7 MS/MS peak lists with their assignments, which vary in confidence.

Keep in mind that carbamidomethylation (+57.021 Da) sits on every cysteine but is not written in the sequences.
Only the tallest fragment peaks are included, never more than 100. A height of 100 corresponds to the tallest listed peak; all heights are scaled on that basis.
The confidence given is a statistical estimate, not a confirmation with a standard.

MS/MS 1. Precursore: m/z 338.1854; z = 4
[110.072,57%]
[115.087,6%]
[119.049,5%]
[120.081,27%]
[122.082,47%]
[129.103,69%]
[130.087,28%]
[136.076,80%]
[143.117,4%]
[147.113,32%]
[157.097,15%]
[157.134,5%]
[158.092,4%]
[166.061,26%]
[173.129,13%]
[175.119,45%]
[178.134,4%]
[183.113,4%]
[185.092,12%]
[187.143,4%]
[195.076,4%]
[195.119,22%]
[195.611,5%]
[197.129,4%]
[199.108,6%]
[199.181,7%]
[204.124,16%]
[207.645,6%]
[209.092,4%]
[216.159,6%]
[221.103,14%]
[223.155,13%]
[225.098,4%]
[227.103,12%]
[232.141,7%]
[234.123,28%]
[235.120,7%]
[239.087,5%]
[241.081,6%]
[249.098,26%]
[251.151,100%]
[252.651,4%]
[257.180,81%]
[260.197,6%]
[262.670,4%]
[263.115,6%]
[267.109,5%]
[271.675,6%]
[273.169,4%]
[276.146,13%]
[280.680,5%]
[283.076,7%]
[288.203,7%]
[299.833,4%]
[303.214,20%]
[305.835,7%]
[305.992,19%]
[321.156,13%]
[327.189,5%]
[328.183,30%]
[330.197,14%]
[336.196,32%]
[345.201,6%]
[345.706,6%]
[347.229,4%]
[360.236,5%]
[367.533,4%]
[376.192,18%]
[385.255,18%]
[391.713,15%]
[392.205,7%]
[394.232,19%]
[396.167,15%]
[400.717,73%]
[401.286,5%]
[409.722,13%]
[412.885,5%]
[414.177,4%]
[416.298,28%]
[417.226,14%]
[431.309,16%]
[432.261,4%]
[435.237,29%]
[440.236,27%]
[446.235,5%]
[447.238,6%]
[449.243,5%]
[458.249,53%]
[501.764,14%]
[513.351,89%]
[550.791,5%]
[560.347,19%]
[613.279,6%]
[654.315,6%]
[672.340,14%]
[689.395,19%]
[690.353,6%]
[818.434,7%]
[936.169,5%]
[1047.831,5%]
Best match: LHPSPEEEKRK
Confidence in the match: confident, 99%
Modified residues: none
Error: +1.9 ppm
Matched intensity: 40%
Species: Homo sapiens
Interpreted peaks:
110.072,immonium H
129.103,y1-H2O
130.087,y1-NH3
147.113,y1
207.645,y3-NH3^2+
216.159,y3^2+
223.155,a2
251.151,b2
271.675,y4-H2O^2+
280.680,y4^2+
303.214,y2
305.835,y7^3+
330.197,b3-H2O
336.196,y5-H2O^2+
345.201,y5^2+
400.717,y6-H2O^2+
409.722,y6^2+
412.885,y10^3+
417.226,b4-H2O
431.309,y3
435.237,b4
449.243,y7-H2O^2+
458.249,y7^2+
501.764,y8^2+
560.347,y4
613.279,internal PEEEK
689.395,y5
818.434,y6

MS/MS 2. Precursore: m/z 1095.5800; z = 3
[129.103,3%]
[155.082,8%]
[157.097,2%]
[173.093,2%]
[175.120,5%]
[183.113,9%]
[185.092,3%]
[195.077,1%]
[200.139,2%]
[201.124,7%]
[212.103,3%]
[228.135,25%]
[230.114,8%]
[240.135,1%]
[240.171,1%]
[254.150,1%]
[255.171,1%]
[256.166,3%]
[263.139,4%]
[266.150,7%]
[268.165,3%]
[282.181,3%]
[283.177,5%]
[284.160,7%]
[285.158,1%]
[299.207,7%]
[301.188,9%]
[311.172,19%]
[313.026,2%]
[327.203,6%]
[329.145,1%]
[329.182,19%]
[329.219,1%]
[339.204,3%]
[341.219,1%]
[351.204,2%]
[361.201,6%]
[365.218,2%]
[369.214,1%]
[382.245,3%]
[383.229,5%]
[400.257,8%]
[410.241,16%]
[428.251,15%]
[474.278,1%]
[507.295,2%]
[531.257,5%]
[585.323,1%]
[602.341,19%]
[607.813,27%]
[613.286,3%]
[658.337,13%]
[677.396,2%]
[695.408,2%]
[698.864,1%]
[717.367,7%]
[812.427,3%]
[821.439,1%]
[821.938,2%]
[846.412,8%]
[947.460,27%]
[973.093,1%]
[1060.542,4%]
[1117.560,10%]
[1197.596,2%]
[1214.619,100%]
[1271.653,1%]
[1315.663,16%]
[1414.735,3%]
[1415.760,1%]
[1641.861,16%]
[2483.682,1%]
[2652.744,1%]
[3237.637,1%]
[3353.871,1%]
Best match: AQLEASRNIVQNYRAGVVTPGITEDQLWR
Confidence in the match: fairly confident, 90%
Modified residues: none
Error: +3.7 ppm
Matched intensity: 66%
Species: Homo sapiens
Interpreted peaks:
129.103,internal GV-CO
155.082,internal PG
157.097,internal GV
175.120,y1
183.113,internal VT-H2O
200.139,internal NI-CO
201.124,internal VT
228.135,internal NI
256.166,internal GVV
268.165,internal PGI
327.203,internal NIV
341.219,internal IVQ
361.201,y2
369.214,internal TPGI
474.278,y3
602.341,y4
607.813,y10^2+
613.286,internal PGITED
658.337,y11^2+
698.864,y12-H2O^2+
717.367,y5
812.427,y15-H2O^2+
821.439,y15^2+
821.938,y15^2+ 13C
846.412,y6
947.460,y7
1060.542,y8
1117.560,y9
1197.596,y10-NH3
1214.619,y10
1315.663,y11
1414.735,y12
1641.861,y15

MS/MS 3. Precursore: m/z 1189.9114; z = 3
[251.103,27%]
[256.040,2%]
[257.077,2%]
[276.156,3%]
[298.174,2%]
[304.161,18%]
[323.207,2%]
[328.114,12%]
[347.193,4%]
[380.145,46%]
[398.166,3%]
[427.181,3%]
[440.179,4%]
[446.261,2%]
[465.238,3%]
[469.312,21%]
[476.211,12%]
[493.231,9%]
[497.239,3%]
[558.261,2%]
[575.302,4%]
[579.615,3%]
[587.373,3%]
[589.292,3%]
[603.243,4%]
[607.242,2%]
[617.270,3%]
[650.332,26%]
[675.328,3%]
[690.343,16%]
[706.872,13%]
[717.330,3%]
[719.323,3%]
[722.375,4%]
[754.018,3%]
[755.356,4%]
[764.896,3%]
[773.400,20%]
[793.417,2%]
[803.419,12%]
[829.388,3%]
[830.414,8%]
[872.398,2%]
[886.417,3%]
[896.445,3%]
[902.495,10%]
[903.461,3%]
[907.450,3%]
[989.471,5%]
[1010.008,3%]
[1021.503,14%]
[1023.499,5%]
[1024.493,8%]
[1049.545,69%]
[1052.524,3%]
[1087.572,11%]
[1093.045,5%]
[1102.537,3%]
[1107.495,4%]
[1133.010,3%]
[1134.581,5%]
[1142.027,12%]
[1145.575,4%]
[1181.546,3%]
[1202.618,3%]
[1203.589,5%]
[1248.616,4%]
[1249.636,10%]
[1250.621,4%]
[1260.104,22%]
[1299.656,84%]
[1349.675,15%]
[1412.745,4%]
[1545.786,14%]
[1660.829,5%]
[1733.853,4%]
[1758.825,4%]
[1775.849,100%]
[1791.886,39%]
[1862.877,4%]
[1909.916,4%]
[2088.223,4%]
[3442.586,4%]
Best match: FEQEMVRAAASSSPERSYELPDGQVITIGN[+0.9840]ER
Confidence in the match: fairly confident, 90%
Modified residues: deamidation on N30
Error: +4.9 ppm
Matched intensity: 39%
Species: Homo sapiens
Interpreted peaks:
304.161,y2
380.145,internal SYE
398.166,internal PDGQ
476.211,y4
493.231,internal SYEL
497.239,internal PDGQV
558.261,b10-H2O^2+
589.292,y5
650.332,y12^2+
690.343,y6
706.872,y13^2+
803.419,y7
896.445,y16^2+
902.495,y8
1087.572,y10
1202.618,y11
1299.656,y12
1412.745,y13
1758.825,b16-H2O
1791.886,y16

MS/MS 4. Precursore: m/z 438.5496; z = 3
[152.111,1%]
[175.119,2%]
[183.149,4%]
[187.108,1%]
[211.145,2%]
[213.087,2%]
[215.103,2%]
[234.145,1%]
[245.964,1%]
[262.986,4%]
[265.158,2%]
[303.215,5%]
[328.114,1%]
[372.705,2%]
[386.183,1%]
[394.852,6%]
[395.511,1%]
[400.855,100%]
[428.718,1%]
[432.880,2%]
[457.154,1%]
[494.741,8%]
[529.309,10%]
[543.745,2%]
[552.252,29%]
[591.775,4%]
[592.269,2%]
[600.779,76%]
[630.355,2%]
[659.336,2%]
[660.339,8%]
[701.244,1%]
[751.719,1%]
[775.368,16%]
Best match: LPDDENTPEKR
Confidence in the match: confident, 99%
Modified residues: none
Error: +0.8 ppm
Matched intensity: 84%
Species: Homo sapiens
Interpreted peaks:
152.111,y2^2+
175.119,y1
183.149,a2
211.145,b2
213.087,internal PD
265.158,y4^2+
303.215,y2
328.114,internal PDD
372.705,y6^2+
400.855,y10^3+
457.154,internal PDDE
494.741,y8^2+
529.309,y4
543.745,y9-NH3^2+
552.252,y9^2+
591.775,y10-H2O^2+
592.269,y10-NH3^2+
600.779,y10^2+
630.355,y5

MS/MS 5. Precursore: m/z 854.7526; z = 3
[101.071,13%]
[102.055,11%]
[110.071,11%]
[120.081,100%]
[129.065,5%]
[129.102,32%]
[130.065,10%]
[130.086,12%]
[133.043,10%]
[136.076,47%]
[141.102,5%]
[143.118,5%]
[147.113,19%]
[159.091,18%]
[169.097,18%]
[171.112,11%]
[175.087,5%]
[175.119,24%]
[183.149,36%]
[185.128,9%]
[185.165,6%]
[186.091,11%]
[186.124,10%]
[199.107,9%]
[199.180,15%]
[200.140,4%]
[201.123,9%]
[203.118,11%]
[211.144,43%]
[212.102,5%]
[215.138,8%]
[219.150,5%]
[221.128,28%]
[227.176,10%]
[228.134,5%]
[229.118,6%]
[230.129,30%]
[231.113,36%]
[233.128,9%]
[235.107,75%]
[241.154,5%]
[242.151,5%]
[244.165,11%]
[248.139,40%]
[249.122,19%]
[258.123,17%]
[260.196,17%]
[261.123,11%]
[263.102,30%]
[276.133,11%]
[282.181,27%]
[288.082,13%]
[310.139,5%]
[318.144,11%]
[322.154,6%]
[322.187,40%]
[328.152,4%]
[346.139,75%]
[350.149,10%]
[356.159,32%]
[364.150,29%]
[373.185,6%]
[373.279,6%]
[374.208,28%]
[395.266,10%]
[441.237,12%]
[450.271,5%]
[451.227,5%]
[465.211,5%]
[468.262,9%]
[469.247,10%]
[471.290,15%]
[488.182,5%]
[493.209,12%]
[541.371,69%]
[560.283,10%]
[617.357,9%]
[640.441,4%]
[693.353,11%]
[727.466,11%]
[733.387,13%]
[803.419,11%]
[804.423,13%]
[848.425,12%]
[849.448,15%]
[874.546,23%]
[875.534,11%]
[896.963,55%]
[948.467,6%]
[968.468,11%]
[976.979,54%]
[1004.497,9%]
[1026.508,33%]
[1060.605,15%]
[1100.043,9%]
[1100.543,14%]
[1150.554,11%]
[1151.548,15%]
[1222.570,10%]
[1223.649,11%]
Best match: DFTFVCPTEIIAFGDRLEEFR
Confidence in the match: confident, 99%
Modified residues: only the fixed ones
Error: +3.9 ppm
Matched intensity: 39%
Species: Homo sapiens
Interpreted peaks:
102.055,immonium E
120.081,immonium F
133.043,immonium C(cam)
175.119,y1
235.107,a2
263.102,b2
276.133,internal AFG
322.187,y2
346.139,b3-H2O
364.150,b3
451.227,y3
488.182,internal CPTE
493.209,b4-H2O
693.353,y5
733.387,y12^2+
848.425,y14^2+
849.448,y6
896.963,y15^2+
968.468,y16-NH3^2+
976.979,y16^2+
1026.508,y17^2+
1100.043,y18^2+
1100.543,y18^2+ 13C
1150.554,y19^2+
1151.548,y9-NH3
1222.570,y10-NH3

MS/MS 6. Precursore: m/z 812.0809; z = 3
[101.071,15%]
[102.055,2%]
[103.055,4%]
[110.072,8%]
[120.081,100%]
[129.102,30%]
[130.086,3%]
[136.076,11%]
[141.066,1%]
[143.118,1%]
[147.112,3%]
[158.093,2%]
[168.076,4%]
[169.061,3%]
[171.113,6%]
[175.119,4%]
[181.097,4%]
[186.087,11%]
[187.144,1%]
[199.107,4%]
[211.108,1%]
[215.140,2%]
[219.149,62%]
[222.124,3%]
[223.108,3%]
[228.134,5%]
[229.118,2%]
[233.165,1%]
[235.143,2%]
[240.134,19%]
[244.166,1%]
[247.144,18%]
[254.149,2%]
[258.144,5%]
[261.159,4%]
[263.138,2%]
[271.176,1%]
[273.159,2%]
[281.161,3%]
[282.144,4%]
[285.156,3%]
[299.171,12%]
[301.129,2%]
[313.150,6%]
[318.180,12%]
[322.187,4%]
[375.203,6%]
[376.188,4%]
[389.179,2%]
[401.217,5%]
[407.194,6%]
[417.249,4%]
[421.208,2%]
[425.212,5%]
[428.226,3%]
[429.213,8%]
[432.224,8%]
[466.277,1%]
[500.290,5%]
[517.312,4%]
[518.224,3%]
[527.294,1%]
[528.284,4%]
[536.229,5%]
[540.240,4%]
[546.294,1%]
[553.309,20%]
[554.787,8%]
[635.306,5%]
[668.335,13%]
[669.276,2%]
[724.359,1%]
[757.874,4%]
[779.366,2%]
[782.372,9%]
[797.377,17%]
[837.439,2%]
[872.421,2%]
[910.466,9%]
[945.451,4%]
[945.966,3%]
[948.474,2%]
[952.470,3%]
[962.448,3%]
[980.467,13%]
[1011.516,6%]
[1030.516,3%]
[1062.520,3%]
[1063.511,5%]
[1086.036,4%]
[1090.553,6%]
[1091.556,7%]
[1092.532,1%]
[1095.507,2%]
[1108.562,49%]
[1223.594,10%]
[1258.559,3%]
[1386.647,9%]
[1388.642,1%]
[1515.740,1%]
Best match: FVQGIFVEKYDPTIEDSYRK
Confidence in the match: confident, 99%
Modified residues: none
Error: -0.3 ppm
Matched intensity: 76%
Interpreted peaks:
101.071,immonium Q
102.055,immonium E
120.081,immonium F
129.102,y1-H2O
130.086,y1-NH3
136.076,immonium Y
143.118,internal GI-CO
147.112,y1
158.093,internal QG-CO
171.113,internal GI
181.097,internal PT-H2O
186.087,internal QG
187.144,internal TI-CO
199.107,internal PT
211.108,internal VE-H2O
215.140,internal TI
219.149,a2
228.134,internal VQ
229.118,internal VE
233.165,internal IF-CO
240.134,internal EK-H2O
247.144,b2
258.144,internal EK
261.159,internal IF
285.156,internal VQG
299.171,internal QGI
318.180,internal GIF
375.203,b3
376.188,internal FVE
407.194,internal KYD
417.249,internal GIFV
421.208,internal EKY
432.224,b4
466.277,y3
527.294,b5-H2O
528.284,b5-NH3
553.309,y4
554.787,y9^2+
668.335,y5
757.874,y12^2+
779.366,y6-H2O
797.377,y6
910.466,y7
945.451,y15^2+
1011.516,y8
1030.516,y17^2+
1086.036,y18-NH3^2+
1090.553,y9-H2O
1091.556,y9-NH3
1108.562,y9
1223.594,y10
1386.647,y11

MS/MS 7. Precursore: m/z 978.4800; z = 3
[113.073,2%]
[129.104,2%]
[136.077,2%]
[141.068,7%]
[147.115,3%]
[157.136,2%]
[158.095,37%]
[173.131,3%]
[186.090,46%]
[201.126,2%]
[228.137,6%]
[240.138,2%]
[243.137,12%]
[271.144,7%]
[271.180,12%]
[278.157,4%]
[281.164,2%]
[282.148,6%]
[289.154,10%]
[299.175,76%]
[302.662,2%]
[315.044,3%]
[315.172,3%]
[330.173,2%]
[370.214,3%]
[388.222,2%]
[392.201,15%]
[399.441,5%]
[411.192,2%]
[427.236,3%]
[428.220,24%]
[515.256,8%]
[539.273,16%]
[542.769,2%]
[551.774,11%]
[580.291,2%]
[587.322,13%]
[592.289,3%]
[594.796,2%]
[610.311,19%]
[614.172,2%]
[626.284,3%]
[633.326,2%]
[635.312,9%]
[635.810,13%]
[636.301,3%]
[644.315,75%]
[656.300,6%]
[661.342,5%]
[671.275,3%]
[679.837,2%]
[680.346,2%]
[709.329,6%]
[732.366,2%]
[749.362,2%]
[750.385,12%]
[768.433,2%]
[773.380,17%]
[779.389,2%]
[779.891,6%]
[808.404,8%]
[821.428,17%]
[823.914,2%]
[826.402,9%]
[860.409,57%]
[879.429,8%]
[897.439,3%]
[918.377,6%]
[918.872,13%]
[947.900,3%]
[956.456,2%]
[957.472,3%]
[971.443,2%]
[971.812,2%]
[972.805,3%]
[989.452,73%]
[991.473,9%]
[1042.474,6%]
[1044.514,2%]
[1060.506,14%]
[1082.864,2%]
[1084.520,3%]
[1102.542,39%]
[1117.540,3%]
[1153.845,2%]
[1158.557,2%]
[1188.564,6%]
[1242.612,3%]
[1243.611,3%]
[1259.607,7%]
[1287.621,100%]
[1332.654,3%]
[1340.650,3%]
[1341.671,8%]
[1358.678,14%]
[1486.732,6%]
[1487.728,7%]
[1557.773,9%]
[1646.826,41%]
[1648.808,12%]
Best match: KAEDEKQ[+0.9840]RDKVSSKNSLESYAFNMK
Confidence in the match: doubtful, 35%
Could also be: KAEDEKQRDKVSSKN[+0.9840]SLESYAFNMK - doubtful, 30%; KAEDEKQRDKVSSKNSLESYAFNMK selected as M+1 - doubtful, 25%
Species: Homo sapiens
Interpreted peaks (first sequence):
129.104,y1-H2O
136.077,immonium Y
147.115,y1
278.157,y2
315.172,internal NSL
330.173,internal SLE
392.201,y3
539.273,y4
542.769,y9-H2O^2+
551.774,y9^2+
610.311,y5
773.380,y6
860.409,y7
971.443,y8-H2O
989.452,y8
1084.520,y9-H2O
1102.542,y9
1358.678,y23-H2O^2+

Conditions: Sample organism: Homo sapiens. Fragmented by HCD.